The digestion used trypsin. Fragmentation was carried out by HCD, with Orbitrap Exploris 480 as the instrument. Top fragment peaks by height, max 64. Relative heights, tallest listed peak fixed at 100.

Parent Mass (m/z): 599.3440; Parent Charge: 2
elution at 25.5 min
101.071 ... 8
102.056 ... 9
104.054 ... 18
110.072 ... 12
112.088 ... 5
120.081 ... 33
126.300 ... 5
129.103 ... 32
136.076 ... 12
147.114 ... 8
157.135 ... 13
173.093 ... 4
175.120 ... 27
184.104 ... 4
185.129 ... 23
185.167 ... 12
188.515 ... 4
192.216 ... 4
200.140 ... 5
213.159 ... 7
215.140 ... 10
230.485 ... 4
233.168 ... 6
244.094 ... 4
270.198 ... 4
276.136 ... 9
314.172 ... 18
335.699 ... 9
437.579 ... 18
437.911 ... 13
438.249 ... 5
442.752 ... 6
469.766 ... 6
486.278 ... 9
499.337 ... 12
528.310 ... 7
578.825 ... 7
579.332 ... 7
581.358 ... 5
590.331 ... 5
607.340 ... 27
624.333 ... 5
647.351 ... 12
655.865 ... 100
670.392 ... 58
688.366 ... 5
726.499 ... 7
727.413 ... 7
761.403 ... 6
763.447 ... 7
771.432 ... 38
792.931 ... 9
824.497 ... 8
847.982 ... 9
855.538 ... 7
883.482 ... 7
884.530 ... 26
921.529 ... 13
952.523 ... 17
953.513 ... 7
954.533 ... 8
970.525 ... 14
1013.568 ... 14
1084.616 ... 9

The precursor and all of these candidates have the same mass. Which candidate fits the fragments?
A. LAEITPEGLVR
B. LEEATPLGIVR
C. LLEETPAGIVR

The answer is A. Looking at matched b and y ions, we get 10 for A, 2 for B and 2 for C.

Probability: 0.90
Fragment annotation:
imm(E)	102.056
imm(R-NH3)	112.088
a2	157.135
y1	175.120
b2	185.129
b3	314.172
y6++	335.699
b5	528.310
y6	670.392
y7	771.432
y8	884.530
y9	1013.568
y10	1084.616